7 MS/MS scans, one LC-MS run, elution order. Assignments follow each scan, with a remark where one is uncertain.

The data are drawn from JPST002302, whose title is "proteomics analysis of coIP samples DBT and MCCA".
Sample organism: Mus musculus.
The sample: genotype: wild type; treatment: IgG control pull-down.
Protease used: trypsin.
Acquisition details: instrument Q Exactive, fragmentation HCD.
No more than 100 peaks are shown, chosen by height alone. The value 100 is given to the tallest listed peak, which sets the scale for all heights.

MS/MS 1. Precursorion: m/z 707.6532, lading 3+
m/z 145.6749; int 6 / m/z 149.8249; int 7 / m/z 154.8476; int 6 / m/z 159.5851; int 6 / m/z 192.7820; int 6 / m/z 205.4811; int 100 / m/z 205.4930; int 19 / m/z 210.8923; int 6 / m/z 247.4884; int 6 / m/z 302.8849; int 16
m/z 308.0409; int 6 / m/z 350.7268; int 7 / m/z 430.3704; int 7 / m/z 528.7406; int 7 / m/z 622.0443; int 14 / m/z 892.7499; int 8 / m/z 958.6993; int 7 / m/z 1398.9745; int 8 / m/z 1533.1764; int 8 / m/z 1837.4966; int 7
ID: unidentified

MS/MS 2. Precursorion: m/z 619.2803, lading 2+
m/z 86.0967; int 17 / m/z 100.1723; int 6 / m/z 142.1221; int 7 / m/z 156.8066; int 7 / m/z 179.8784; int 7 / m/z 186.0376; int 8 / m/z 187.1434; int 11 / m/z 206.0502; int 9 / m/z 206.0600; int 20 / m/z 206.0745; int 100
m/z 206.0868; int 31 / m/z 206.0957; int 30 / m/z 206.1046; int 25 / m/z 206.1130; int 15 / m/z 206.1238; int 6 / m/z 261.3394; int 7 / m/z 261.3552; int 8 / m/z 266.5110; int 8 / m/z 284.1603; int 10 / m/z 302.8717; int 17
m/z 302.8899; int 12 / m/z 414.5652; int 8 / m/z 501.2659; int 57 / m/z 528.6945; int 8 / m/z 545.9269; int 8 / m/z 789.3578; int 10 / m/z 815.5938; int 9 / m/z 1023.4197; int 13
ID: LTSM(ox)C(cam)QPQEK - fairly high
Modified residues: oxidation on M4 and carbamidomethylation on C5 | Chemical formula: C49H84N14O19S2 | Species: Mus musculus
Marked peaks: 501.2659 (y4) | 789.3578 (y6) | 1023.4197 (y8) | 284.1603 (b3-18) | 187.1434 (a2) | 86.0967 (immonium L/I)

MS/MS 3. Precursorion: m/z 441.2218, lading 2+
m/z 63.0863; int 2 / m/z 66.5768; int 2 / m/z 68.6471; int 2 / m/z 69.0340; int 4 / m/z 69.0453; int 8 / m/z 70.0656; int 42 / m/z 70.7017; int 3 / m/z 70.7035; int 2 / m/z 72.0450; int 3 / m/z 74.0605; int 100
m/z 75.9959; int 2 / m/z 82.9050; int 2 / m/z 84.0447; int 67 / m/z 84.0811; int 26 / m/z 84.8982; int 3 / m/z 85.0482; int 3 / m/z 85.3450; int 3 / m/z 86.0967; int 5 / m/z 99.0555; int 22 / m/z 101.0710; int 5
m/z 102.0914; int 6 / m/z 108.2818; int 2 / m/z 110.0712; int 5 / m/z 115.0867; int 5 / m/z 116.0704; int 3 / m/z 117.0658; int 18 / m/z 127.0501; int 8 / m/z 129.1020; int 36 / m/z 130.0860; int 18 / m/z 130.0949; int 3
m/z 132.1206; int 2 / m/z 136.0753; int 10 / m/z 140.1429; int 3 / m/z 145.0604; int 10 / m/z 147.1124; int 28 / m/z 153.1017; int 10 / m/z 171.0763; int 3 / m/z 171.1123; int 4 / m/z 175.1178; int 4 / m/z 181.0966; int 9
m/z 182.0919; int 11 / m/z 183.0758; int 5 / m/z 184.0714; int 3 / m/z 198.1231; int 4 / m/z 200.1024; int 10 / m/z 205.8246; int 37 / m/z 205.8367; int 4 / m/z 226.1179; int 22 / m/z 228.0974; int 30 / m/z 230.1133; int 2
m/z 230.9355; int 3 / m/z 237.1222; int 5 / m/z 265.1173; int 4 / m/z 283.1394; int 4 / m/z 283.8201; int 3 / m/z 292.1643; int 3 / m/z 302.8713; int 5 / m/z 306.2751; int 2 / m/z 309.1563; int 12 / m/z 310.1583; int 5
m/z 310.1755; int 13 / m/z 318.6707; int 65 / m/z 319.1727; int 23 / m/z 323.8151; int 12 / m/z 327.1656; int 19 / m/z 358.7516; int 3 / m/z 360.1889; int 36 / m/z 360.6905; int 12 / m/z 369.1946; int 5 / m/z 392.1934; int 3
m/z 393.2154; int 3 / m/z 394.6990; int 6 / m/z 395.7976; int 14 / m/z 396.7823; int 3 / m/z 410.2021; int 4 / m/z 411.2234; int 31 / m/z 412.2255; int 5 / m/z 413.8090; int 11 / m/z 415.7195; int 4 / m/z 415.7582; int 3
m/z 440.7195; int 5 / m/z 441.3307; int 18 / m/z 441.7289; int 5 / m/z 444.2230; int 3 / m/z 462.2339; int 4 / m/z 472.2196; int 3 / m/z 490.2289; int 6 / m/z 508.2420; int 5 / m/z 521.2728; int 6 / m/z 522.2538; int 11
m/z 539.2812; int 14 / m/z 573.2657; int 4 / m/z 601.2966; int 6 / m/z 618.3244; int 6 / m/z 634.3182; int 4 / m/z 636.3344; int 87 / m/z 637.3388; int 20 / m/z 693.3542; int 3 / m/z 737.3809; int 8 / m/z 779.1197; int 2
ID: GSTPQTYK - high
Modified residues: none | Chemical formula: C38H60N10O14 | Species: Mus musculus
Marked peaks: 147.1124 (y1) | 310.1755 (y2) | 411.2234 (y3) | 539.2812 (y4) | 636.3344 (y5) | 318.6707 (y5(2+)) | 737.3809 (y6) | 369.1946 (y6(2+)) | 145.0604 (b2) | 129.1020 (y1-18) | 130.0860 (y1-17) | 292.1643 (y2-18) | 393.2154 (y3-18) | 521.2728 (y4-18) | 522.2538 (y4-17) | 618.3244 (y5-18) | 360.1889 (y6-18(2+)) | 127.0501 (b2-18) | 228.0974 (b3-18) | 117.0658 (a2) | 198.1231 (internal-PQ-28) | 226.1179 (internal-PQ) | 230.1133 (internal-QT) | 237.1222 (internal-TY-28) | 265.1173 (internal-TY) | 309.1563 (internal-TPQ-18) | 327.1656 (internal-TPQ) | 490.2289 (internal-PQTY) | 70.0656 (immonium P) | 74.0605 (immonium T) | 84.0447 (immonium Q-17) | 84.0811 (immonium K-17) | 101.0710 (immonium Q) | 136.0753 (immonium Y) | 85.0482 (immonium Q-17+i) | 310.1583 (internal-TPQ-18+i) | 319.1727 (y5(2+)+i) | 360.6905 (y6-18(2+)+i) | 412.2255 (y3+i) | 637.3388 (y5+i)

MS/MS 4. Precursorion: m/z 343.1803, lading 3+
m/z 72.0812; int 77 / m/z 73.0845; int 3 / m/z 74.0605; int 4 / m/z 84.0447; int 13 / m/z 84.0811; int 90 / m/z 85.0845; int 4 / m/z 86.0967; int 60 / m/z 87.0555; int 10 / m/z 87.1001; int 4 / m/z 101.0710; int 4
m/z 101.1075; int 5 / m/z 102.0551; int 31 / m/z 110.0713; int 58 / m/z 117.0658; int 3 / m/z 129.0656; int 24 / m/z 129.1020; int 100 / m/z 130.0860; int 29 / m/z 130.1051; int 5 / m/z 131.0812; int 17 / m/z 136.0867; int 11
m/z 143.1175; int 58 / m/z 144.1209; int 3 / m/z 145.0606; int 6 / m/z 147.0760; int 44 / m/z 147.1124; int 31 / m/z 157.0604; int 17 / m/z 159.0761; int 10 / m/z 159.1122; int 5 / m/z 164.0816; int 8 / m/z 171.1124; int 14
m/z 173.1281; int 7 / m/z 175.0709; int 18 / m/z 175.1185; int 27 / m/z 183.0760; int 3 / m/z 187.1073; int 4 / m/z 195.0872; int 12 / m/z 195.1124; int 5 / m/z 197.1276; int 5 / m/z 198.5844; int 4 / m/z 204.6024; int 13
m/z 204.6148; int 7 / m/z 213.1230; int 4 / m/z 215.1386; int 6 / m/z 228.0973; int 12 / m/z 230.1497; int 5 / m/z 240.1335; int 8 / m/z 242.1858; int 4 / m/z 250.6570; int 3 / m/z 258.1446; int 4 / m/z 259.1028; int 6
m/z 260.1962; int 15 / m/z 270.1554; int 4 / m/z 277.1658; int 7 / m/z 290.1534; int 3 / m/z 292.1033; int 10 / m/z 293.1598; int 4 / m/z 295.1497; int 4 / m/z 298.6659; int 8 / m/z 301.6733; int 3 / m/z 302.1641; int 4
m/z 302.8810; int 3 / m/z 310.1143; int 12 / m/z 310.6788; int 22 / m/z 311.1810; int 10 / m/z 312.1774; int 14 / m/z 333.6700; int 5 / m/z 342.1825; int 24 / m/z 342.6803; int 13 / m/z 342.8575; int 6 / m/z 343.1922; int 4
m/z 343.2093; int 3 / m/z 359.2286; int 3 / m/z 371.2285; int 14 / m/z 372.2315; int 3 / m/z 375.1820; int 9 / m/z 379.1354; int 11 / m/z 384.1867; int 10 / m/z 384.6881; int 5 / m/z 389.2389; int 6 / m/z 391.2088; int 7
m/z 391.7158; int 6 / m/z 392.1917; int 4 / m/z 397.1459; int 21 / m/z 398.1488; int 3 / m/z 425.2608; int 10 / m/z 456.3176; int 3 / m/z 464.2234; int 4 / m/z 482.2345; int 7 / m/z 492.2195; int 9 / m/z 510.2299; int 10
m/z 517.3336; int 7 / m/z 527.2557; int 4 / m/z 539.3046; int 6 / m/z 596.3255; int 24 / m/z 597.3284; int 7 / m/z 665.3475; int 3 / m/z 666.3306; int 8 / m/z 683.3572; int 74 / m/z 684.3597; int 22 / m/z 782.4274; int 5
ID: SSAVSGNLHR - high
Modified residues: none | Chemical formula: C41H70N16O15 | Species: Mus musculus
Marked peaks: 175.1185 (y1) | 312.1774 (y2) | 425.2608 (y3) | 539.3046 (y4) | 270.1554 (y4(2+)) | 596.3255 (y5) | 298.6659 (y5(2+)) | 683.3572 (y6) | 782.4274 (y7) | 391.7158 (y7(2+)) | 175.0709 (b2) | 295.1497 (y2-17) | 290.1534 (y5-17(2+)) | 665.3475 (y6-18) | 666.3306 (y6-17) | 333.6700 (y6-17(2+)) | 157.0604 (b2-18) | 228.0973 (b3-18) | 147.0760 (a2) | 240.1335 (internal-SAV-18) | 258.1446 (internal-SAV) | 259.1028 (internal-SGN) | 72.0812 (immonium V) | 86.0967 (immonium L/I) | 87.0555 (immonium N) | 110.0713 (immonium H) | 73.0845 (immonium V+i) | 87.1001 (immonium L/I+i) | 597.3284 (y5+i) | 684.3597 (y6+i)
Apparently also in the isolation window: HGDSLKEIK [z=3] - 147.1124 (y1) | 195.0872 (b2) | 260.1962 (y2) | 310.1143 (b3) | 389.2389 (y3) | 397.1459 (b4) | 510.2299 (b5) | 517.3336 (y4)

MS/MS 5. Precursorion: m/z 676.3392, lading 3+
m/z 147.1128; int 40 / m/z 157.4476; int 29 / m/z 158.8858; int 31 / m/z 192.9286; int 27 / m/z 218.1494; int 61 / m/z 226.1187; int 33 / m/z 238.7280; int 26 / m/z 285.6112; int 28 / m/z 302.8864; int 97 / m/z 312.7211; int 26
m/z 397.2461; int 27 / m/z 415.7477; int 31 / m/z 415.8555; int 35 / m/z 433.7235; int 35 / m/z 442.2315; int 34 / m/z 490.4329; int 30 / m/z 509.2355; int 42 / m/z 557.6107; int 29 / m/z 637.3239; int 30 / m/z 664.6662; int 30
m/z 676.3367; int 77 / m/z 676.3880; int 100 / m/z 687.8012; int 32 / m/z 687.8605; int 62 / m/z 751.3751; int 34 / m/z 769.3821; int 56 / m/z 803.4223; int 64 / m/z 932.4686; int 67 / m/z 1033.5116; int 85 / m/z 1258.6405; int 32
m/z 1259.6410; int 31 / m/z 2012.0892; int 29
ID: KGPENKDPQTESQQLEAK - fairly high
Modified residues: none | Chemical formula: C84H139N25O33 | Species: Mus musculus
Marked peaks: 147.1128 (y1) | 218.1494 (y2) | 803.4223 (y7) | 932.4686 (y8) | 1033.5116 (y9) | 1258.6405 (y11) | 751.3751 (y13(2+)) | 769.3821 (b7) | 433.7235 (b8(2+)) | 509.2355 (b5-17) | 637.3239 (b6-17) | 676.3367 (p(3+)) | 226.1187 (internal-PQ) | 442.2315 (internal-QLEA) | 1259.6410 (y11+i)

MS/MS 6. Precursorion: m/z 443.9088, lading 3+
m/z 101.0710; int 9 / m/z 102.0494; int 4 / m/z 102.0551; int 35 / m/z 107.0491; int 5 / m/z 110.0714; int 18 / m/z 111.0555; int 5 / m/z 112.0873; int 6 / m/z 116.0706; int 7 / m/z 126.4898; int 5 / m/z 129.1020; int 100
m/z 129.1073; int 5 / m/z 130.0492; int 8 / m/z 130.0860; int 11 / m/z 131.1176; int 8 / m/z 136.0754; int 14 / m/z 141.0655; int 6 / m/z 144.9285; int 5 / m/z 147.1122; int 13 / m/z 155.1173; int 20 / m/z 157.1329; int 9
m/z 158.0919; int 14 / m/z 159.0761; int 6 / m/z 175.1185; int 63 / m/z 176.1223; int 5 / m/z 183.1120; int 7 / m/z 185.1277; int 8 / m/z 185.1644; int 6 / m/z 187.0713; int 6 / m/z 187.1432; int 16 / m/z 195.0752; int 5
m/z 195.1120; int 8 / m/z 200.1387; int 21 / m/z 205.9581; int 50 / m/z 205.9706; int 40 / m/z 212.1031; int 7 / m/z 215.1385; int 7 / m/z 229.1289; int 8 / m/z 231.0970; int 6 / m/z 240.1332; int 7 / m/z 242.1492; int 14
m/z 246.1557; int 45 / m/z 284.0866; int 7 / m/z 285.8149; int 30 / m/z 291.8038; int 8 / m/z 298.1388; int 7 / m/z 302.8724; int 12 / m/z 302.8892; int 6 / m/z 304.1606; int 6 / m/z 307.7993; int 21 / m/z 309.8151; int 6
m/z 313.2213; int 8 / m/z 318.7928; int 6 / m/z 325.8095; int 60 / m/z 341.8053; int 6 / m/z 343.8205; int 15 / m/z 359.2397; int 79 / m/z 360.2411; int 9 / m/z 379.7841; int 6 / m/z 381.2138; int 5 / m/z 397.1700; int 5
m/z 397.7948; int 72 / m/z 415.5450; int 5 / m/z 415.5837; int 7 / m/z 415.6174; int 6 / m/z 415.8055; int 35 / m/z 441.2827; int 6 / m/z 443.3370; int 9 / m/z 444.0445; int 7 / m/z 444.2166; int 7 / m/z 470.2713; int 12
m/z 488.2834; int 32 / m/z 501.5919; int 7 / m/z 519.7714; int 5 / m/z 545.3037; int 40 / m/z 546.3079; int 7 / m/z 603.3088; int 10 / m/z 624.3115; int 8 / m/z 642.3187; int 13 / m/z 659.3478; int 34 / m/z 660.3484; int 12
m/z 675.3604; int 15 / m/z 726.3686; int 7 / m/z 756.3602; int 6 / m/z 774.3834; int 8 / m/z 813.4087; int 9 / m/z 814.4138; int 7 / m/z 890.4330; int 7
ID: AKLQTENGELAR - high
Modified residues: none | Chemical formula: C55H96N18O20 | Species: Mus musculus
Marked peaks: 175.1185 (y1) | 246.1557 (y2) | 359.2397 (y3) | 488.2834 (y4) | 545.3037 (y5) | 659.3478 (y6) | 200.1387 (b2) | 313.2213 (b3) | 441.2827 (b4) | 158.0919 (y1-17) | 229.1289 (y2-17) | 470.2713 (y4-18) | 642.3187 (y6-17) | 183.1120 (b2-17) | 101.0710 (immonium Q) | 102.0551 (immonium E) | 112.0873 (immonium R-17) | 176.1223 (y1+i) | 360.2411 (y3+i) | 546.3079 (y5+i) | 660.3484 (y6+i)

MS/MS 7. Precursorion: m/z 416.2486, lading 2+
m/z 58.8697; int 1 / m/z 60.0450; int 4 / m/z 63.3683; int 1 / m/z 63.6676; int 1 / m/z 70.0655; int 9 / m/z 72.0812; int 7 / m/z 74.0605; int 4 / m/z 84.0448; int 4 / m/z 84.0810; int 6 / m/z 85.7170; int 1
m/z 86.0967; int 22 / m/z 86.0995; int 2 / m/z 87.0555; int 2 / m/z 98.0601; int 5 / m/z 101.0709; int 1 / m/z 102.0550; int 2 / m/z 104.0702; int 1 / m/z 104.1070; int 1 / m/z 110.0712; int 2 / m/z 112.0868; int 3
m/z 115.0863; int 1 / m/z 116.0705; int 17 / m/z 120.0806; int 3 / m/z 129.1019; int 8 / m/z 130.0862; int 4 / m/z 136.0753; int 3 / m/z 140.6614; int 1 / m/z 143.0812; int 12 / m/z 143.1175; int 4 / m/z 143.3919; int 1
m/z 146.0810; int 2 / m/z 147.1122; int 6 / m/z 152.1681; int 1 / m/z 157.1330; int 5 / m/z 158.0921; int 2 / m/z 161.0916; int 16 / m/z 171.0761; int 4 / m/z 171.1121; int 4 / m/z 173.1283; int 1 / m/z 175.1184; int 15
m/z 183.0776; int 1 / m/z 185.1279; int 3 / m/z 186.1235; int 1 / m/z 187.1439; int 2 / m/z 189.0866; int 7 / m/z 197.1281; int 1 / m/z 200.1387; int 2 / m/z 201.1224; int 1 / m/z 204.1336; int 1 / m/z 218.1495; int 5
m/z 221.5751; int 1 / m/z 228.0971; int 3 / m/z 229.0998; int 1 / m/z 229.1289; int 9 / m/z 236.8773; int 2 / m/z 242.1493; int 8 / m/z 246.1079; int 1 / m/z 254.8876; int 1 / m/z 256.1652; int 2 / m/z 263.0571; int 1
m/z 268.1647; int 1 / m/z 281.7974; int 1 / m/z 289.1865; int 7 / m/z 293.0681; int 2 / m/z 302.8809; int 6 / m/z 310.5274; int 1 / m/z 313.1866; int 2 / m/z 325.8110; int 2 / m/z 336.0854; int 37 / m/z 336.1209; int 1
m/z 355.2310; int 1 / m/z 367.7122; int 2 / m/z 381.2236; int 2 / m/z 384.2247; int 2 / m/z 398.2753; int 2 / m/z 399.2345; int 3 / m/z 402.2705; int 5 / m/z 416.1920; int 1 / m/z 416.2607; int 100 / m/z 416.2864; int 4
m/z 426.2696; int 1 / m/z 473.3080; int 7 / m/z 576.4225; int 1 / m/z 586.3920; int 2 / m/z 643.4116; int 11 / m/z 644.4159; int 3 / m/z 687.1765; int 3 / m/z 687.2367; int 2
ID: STGLALAAK - high
Modified residues: none | Chemical formula: C36H66N10O12 | Species: Mus musculus
Marked peaks: 147.1122 (y1) | 218.1495 (y2) | 289.1865 (y3) | 402.2705 (y4) | 473.3080 (y5) | 586.3920 (y6) | 643.4116 (y7) | 189.0866 (b2) | 246.1079 (b3) | 129.1019 (y1-18) | 130.0862 (y1-17) | 200.1387 (y2-18) | 201.1224 (y2-17) | 171.0761 (b2-18) | 228.0971 (b3-18) | 60.0450 (a1) | 161.0916 (a2) | 242.1493 (internal-GLA) | 256.1652 (internal-ALA) | 355.2310 (internal-GLAL) | 74.0605 (immonium T) | 84.0810 (immonium K-17) | 86.0967 (immonium L/I) | 229.0998 (b3-18+i) | 644.4159 (y7+i)